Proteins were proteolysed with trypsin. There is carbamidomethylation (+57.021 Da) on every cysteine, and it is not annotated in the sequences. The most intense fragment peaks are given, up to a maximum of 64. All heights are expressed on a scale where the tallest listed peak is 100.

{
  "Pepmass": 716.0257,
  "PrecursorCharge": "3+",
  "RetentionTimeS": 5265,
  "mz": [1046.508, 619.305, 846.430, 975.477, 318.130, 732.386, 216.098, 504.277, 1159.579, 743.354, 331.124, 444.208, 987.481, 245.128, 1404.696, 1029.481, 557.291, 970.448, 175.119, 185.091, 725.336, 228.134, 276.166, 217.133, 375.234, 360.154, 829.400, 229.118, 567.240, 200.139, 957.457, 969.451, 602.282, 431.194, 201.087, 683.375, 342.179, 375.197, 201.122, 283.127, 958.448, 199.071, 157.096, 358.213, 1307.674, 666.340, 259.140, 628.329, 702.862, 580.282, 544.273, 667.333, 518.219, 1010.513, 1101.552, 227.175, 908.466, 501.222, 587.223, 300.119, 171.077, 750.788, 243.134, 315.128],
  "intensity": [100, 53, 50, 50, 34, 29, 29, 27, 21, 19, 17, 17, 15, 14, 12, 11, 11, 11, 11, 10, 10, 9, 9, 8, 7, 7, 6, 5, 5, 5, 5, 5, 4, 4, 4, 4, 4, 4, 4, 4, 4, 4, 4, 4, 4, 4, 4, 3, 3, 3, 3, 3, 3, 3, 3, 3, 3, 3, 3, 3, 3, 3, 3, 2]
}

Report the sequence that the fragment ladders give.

Neutral precursor mass: 2145.055 Da, from m/z 716.0257 at charge 3+.

Stepping through the y ions from the C-terminus, beginning from water plus a proton (19.018):
y1 175.119: +156.101 = R
y2 276.166: +101.047 = T
y3 375.234: +99.068 = V
y4 504.277: +129.043 = E
y5 619.305: +115.028 = D
y6 732.386: +113.081 = L/I
y7 846.430: +114.044 = N
y8 975.477: +129.047 = E
y9 1046.508: +71.031 = A
Between the last y ion and the whole peptide (MH+): 1099.55 = a stretch that the mass alone does not identify

b series, N-terminal end first, starting from the mass of a proton (1.007):
b2 216.098: +215.091 = possibly N + T, or Q + S
b3 331.124: +115.026 = D
b4 444.208: +113.084 = L/I
b5 557.291: +113.083 = L/I
b6 628.329: +71.038 = A
b7 743.354: +115.025 = D
b9 987.481: +244.127 = possibly F + P, or L/I + M

b 987.481 plus y 1046.508 differs from the neutral mass plus two protons by 113.08 = L/I

From these steps alone: <gap 215.091>DLLAD<gap 244.127>LAENLDEVTR. L stands for leucine or isoleucine, which have the same mass.

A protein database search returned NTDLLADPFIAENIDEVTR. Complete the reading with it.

Gap 215.091 -> NT (215.091)
Gap 244.127 -> PF (244.121)
Calculated mass 2145.059 Da; observed 2145.055 Da.

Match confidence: 99%
Peak labels: y1 (175.119); b2-NH3 (199.071); NI-CO internal (200.139); AE internal (201.087); VT internal (201.122); b2 (216.098); PF-CO internal (217.133); LL internal (227.175); NI internal (228.134); DL internal (229.118); PF internal (245.128); y2-NH3 (259.140); y2 (276.166); AEN internal (315.128); b3 (331.124); PFI internal (358.213); DPF internal (360.154); y3 (375.234); ADPF internal (431.194); b4 (444.208); y4 (504.277); b5 (557.291); y5-NH3 (602.282); y5 (619.305); b6 (628.329); y6 (732.386); b7 (743.354); y7-NH3 (829.400); y7 (846.430); y8-H2O (957.457); y8-NH3 (958.448); b9-NH3 (970.448); y8 (975.477); b9 (987.481); y9-NH3 (1029.481); y9 (1046.508)